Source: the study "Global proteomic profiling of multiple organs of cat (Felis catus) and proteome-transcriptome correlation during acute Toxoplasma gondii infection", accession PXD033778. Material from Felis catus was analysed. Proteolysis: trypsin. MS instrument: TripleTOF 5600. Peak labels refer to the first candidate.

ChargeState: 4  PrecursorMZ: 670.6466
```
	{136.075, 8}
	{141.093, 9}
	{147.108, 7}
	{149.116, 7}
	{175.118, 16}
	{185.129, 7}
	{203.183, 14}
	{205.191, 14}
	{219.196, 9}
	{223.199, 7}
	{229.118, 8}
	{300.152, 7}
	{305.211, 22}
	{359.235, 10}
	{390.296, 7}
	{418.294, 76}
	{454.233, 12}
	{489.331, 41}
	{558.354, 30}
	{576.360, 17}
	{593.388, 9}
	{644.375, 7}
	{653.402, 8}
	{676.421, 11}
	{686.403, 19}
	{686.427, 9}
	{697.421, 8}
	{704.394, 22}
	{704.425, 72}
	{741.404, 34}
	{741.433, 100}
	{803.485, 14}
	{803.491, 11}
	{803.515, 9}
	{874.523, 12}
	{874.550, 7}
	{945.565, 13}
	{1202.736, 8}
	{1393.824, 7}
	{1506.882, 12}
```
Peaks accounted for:
ion	m/z
imm. Y	136.08
y1	175.12
internal AL	185.13
internal LD	229.12
internal ALD	300.15
intact tag	305.21
y3	359.24
a1	390.30
b1	418.29
b2	489.33
b3-18	558.35
b3	576.36
y6	644.38
b4-18	686.40
y10(2+)	697.42
b4	704.43
y7	741.43
b5	803.49
b6	874.52
b7	945.57
y10	1393.82
y11	1506.88
ID: [iTRAQ8plex]-IASQVAALDLGYK[iTRAQ8plex]PGVEAIR 0.99
PTMs: an iTRAQ 8-plex tag on the N-terminus and an iTRAQ 8-plex tag on K13
Precursor error: -0.3 ppm
Intensity explained: 71%
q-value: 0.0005
Measured neutral mass: 2678.557 Da